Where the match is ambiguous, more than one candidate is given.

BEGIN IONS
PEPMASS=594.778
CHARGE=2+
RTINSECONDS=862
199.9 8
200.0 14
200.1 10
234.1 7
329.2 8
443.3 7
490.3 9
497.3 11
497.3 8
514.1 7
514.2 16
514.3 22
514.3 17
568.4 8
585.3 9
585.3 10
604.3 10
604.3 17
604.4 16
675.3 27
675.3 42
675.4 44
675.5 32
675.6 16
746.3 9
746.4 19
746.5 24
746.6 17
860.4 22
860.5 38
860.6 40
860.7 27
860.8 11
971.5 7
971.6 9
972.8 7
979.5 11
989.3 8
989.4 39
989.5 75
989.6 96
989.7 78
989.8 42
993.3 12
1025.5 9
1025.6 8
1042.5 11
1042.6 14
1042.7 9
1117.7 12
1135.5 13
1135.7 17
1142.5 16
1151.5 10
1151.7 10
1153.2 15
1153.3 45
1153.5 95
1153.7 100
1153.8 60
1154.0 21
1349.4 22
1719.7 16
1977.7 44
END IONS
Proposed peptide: AQENAANDEVK
Confidence: probable, 90%
Could also be: none in contention
PTMs: none
Chemical formula: C47H77N15O21
Protein match: Chaperone protein DnaK (dnaK, Q6MT06)
Position in protein: 491-501
Neutral mass: 1187.541 Da
Cleavage: one end was not made by the enzyme
Order not shown by the fragments: D8-V10
Peak annotations:
y4 490.3
y5 604.3
y6 675.4
y7 746.5
y8 860.6
y9 989.6
y10 1117.7
b2 200.0
b3 329.2
b4 443.3
b5 514.3
b6 585.3
b10 1042.6
y9-18 971.6
b5-17 497.3
b6-17 568.4
b10-17 1025.5

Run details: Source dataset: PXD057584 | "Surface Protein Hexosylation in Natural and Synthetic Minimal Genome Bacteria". Species listed for the study: Mycoplasmoides genitalium G37 and Mycoplasma mycoides subsp. capri str. GM12. The sample: strain: JCVI-Syn3A; material: membrane-enriched cell fraction; genotype: synthetic minimal genome; medium: SP4 medium with 3 mg/mL maltose; time: stationary phase; extract: trypsin/Lys-C digest, C18 cleanup. Digestion protease: trypsin. Spectrometer: LTQ Orbitrap Velos Pro. Low-resolution MS/MS; allow 0.5 m/z on fragment masses.